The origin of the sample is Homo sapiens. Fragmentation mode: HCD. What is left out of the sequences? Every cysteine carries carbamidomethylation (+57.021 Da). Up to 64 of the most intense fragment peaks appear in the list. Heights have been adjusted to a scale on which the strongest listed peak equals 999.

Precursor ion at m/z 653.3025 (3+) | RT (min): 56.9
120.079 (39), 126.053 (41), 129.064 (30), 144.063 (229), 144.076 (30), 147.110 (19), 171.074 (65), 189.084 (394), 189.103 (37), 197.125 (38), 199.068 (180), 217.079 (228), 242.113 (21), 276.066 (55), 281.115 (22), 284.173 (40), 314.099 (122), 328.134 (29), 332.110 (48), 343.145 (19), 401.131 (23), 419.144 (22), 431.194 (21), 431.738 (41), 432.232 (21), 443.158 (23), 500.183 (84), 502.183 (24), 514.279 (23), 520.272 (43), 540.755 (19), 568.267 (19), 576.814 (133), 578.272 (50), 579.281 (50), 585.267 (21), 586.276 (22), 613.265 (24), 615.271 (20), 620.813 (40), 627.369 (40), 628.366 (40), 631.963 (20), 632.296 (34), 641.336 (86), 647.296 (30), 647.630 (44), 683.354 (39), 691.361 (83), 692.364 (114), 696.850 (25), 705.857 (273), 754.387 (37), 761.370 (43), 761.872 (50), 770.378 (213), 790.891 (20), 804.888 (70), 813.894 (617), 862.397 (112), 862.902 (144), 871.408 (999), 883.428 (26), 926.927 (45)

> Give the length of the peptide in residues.
16 residues long.

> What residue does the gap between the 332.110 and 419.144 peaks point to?
A residue mass of 87.032, that of serine (S), matches the observed gap of 87.034.

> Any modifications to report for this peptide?
The answer is no.

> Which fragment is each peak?
281.115 (y2 +FD); 683.354 (y5 +FRV); 754.387 (y6 +A); 883.428 (y7 +E); 520.272 (y8++ +R); 576.814 (y9++ +I); 641.336 (y10++ +E); 705.857 (y11++ +E); 770.378 (y12++ +E); 813.894 (y13++ +S); 871.408 (y14++ +D); 332.110 (b3 +DTD); 419.144 (b4 +S); 696.850 (y11-H2O++); 761.370 (y12-H2O++); 761.872 (y12-NH3++); 804.888 (y13-H2O++); 862.397 (y14-H2O++); 862.902 (y14-NH3++); 314.099 (b3-H2O); 401.131 (b4-H2O); 647.296 (precursor-H2O+++); 647.630 (precursor-NH3+++); 120.079 (F immonium)

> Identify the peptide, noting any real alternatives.
DTDSEEEIREAFRVFD - 0.99

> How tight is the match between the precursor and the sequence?
Theoretical m/z = 653.2973, thus error = +7.9 ppm.